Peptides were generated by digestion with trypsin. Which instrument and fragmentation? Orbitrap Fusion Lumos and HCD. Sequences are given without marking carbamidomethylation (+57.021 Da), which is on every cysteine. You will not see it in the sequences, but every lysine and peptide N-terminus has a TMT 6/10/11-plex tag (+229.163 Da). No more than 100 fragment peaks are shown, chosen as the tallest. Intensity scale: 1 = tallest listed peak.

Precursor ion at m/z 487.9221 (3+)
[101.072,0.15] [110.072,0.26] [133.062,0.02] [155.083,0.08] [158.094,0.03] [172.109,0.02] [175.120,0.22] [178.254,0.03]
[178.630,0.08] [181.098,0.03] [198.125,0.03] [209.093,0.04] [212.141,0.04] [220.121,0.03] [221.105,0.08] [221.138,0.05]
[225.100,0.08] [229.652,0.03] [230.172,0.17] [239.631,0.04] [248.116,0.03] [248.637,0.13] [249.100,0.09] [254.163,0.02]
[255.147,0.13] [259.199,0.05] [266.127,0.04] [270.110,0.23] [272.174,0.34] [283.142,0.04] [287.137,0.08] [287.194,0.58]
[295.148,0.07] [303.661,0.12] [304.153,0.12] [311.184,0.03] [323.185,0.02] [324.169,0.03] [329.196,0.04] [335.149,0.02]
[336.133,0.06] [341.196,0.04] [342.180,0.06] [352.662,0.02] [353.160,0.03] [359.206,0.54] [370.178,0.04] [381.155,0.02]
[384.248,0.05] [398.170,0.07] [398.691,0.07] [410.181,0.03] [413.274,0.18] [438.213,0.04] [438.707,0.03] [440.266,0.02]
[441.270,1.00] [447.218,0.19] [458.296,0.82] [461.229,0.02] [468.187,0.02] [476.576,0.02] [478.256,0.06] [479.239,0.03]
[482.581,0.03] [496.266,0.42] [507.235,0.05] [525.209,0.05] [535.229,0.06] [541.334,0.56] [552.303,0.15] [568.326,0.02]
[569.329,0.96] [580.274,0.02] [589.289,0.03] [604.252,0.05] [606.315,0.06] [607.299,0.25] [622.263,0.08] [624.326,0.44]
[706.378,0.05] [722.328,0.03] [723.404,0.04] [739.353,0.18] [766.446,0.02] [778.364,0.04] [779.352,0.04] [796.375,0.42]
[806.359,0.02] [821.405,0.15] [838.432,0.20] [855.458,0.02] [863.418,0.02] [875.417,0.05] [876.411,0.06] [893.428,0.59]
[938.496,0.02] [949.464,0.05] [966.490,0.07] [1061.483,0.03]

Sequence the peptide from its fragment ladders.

Since the precursor at m/z 487.9221 has charge 3+, its neutral mass is 1460.744 Da.

The y series goes from the C-terminus, and its starting value is water plus a proton (19.018):
y1 175.120: +156.102 = R
y2 272.174: +97.054 = P
y3 359.206: +87.032 = S
y4 496.266: +137.060 = H
y5 624.326: +128.060 = Q
y6 739.353: +115.027 = D
y7 796.375: +57.022 = G
y8 893.428: +97.053 = P
Gap from the last y ion to MH+: 568.32 = a gap of unknown composition

b ladder (N-terminus first), start = proton (1.007):
b1 287.194: +286.187 = G with the terminal +229.16
b2 384.248: +97.054 = P
b3 441.270: +57.022 = G
b4 569.329: +128.059 = Q
b6 723.404: +154.075 = possibly G + P
b7 838.432: +115.028 = D
b8 966.490: +128.058 = Q

The match is GPGQPGDQHSPR (calculated mass 1460.732 Da).

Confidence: 99%
Fragment assignments:
mz,ion
101.072,imm Q
110.072,imm H
155.083,int PG
158.094,y1-NH3
175.120,y1
225.100,int HS
230.172,tag ion
239.631,y4-H2O++
248.637,y4++
254.163,y2-H2O
255.147,y2-NH3
259.199,a1
266.127,int QH
270.110,int PGD
272.174,y2
283.142,int PGQ
287.194,b1
303.661,y5-H2O++
304.153,y5-NH3++
335.149,int QHS-H2O
341.196,y3-H2O
342.180,y3-NH3
353.160,int QHS
359.206,y3
370.178,y6++
381.155,int DQH
384.248,b2
398.170,int QPGD
398.691,y7++
413.274,a3
438.213,y8-H2O++
438.707,y8-NH3++
441.270,b3
447.218,y8++
468.187,int DQHS
478.256,y4-H2O
479.239,y4-NH3
496.266,y4
535.229,int PGDQH
541.334,a4
552.303,b4-NH3
569.329,b4
606.315,y5-H2O
607.299,y5-NH3
622.263,int PGDQHS
624.326,y5
706.378,b6-NH3
722.328,y6-NH3
723.404,b6
739.353,y6
778.364,y7-H2O
779.352,y7-NH3
796.375,y7
821.405,b7-NH3
838.432,b7
875.417,y8-H2O
876.411,y8-NH3
893.428,y8
938.496,a8
949.464,b8-NH3
966.490,b8
1061.483,y10-NH3